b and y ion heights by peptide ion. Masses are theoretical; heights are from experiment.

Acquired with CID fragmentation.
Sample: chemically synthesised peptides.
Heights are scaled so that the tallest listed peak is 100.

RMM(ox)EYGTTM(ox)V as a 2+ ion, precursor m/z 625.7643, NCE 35
265.12 / 32.7 y2
288.15 / 2.0 b2
364.15 / 1.4 b5^2+
366.17 / 27.4 y3
435.18 / 10.0 b3
443.18 / 0.9 b7^2+
467.22 / 11.3 y4
493.71 / 9.2 b8^2+
524.24 / 21.7 y5
564.23 / 20.1 b4
567.22 / 100.0 b9^2+
687.30 / 14.8 y6
727.29 / 45.6 b5
784.31 / 13.3 b6
816.34 / 6.2 y7
885.36 / 38.6 b7
963.38 / 2.0 y8
986.41 / 61.9 b8
1094.42 / 0.2 y9
1133.44 / 6.1 b9

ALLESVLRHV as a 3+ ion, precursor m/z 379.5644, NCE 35
118.09 / 0.1 y1
128.08 / 0.1 y2^2+
185.13 / 14.8 b2
206.13 / 0.1 y3^2+
255.15 / 0.1 y2
262.67 / 0.2 y4^2+
298.21 / 1.6 b3
312.20 / 0.3 y5^2+
355.72 / 3.0 y6^2+
411.25 / 0.9 y3
420.24 / 9.3 y7^2+
427.26 / 0.6 b4
441.77 / 0.1 b8^2+
476.78 / 100.0 y8^2+
510.30 / 0.4 b9^2+
514.29 / 0.2 b5
524.33 / 0.3 y4
533.32 / 5.7 y9^2+
613.36 / 0.1 b6
623.40 / 0.1 y5
710.43 / 0.4 y6
839.47 / 0.1 y7
882.54 / 0.1 b8

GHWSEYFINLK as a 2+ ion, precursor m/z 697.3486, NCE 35
195.09 / 3.2 b2
260.20 / 2.9 y2
299.12 / 0.1 b5^2+
317.70 / 0.1 y5^2+
374.24 / 10.3 y3
381.17 / 32.0 b3
399.23 / 0.5 y6^2+
454.19 / 0.7 b7^2+
468.20 / 6.4 b4
487.32 / 10.1 y4
507.27 / 0.2 y8^2+
510.73 / 0.6 b8^2+
567.75 / 1.4 b9^2+
597.24 / 9.8 b5
600.31 / 1.7 y9^2+
624.30 / 4.3 b10^2+
634.39 / 14.2 y5
668.84 / 8.1 y10^2+
760.30 / 10.1 b6
797.46 / 25.2 y6
907.37 / 10.4 b7
926.50 / 16.4 y7
1013.53 / 73.2 y8
1020.46 / 15.5 b8
1134.50 / 7.0 b9
1199.61 / 100.0 y9
1247.58 / 6.4 b10

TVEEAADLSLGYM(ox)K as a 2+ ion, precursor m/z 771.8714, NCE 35
294.15 / 12.2 y2
330.17 / 10.0 b3
414.22 / 0.5 y7^2+
457.21 / 44.0 y3
459.21 / 9.2 b4
507.25 / 0.9 y9^2+
514.23 / 93.7 y4
530.25 / 11.4 b5
542.77 / 1.9 y10^2+
601.28 / 14.7 b6
607.29 / 1.1 y11^2+
627.32 / 57.4 y5
671.81 / 37.7 y12^2+
714.35 / 100.0 y6
716.31 / 25.1 b7
721.35 / 1.0 y13^2+
827.43 / 34.4 y7
829.39 / 39.4 b8
916.43 / 25.9 b9
942.46 / 68.7 y8
1013.50 / 64.4 y9
1029.51 / 9.8 b10
1084.53 / 30.7 y10
1086.53 / 28.5 b11
1213.58 / 19.5 y11
1249.59 / 7.4 b12
1342.62 / 23.6 y12
1396.63 / 6.3 b13
1441.69 / 0.1 y13